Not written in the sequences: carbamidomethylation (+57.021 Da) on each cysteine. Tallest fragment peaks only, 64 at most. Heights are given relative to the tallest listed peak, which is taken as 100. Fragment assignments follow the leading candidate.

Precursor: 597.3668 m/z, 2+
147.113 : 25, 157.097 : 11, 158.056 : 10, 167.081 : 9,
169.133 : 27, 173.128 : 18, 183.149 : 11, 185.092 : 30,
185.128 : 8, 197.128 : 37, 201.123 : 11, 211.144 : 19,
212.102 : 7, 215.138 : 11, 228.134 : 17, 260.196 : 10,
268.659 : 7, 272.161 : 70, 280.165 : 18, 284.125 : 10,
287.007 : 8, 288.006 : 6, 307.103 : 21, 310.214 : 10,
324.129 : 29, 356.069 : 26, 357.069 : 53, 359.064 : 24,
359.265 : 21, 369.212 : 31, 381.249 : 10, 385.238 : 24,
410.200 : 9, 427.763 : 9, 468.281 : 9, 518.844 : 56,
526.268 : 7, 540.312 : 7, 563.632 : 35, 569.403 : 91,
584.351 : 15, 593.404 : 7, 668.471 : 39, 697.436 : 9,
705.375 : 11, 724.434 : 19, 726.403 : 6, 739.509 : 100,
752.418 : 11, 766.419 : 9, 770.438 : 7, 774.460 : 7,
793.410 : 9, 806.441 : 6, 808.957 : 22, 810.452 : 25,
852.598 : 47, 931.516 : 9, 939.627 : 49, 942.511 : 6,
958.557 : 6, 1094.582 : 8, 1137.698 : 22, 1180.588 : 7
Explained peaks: 147.113 is y1 | 158.056 is b1 | 260.196 is y2 | 272.161 is internal SIA | 310.214 is internal VPI | 324.129 is b3-H2O | 359.265 is y3 | 369.212 is internal PSIA | 381.249 is internal IAVP | 468.281 is internal PSIAV | 518.844 is y10^2 | 526.268 is b5 | 569.403 is y5 | 668.471 is y6 | 739.509 is y7 | 852.598 is y8 | 939.627 is y9
Sequence: [+43.0058]-NPSIAVPIVLK, confident
Molecular formula: C55H96N14O15 | Error: +0.9 ppm | Source protein: Paired amphipathic helix protein Sin3a (SIN3A, Q96ST3) | Position in protein: 687-697 | Species: Homo sapiens

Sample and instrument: The sample was taken from Homo sapiens. Sample conditions: strain: NB4; material: cells; medium: RPMI-1640; method: label-free nanoLC-MS/MS, Q Exactive, Top10 HCD. The digestion used trypsin. The experiment used HCD for fragmentation.